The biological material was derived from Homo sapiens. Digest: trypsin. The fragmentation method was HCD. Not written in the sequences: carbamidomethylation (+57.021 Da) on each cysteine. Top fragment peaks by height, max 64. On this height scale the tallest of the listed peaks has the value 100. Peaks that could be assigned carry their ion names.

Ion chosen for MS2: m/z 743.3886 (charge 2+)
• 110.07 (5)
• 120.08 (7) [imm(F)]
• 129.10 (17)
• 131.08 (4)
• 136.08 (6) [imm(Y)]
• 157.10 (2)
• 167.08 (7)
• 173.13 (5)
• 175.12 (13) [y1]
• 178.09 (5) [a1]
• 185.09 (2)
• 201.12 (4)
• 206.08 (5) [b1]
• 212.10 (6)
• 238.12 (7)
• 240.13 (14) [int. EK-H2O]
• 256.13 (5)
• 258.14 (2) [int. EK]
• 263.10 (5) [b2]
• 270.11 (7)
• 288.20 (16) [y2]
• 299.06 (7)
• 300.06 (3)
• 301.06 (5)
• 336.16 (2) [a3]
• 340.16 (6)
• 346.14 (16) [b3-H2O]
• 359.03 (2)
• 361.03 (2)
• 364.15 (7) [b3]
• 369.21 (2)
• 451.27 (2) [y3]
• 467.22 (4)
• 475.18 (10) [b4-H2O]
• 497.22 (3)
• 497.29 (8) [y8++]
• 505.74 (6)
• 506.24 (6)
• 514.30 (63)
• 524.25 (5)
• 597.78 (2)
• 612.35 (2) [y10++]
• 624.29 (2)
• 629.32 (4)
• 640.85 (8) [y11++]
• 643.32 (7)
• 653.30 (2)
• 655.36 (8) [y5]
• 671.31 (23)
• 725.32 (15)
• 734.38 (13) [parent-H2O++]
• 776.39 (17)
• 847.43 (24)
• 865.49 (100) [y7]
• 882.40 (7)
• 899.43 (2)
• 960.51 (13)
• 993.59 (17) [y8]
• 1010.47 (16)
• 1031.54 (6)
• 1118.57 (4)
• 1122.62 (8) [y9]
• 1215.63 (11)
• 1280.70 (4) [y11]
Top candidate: (ac)-YGTEKPLGFYIR (confidence 99%)
Chemical formula: C71H104N16O19 | Monoisotopic mass: 1484.7664 Da | Cleavages seen: 9 of 11 | Protein: Partitioning defective 6 homolog beta (PARD6B, Q9BYG5) | Position in protein: 163-174 | Measured neutral mass: 1484.763 Da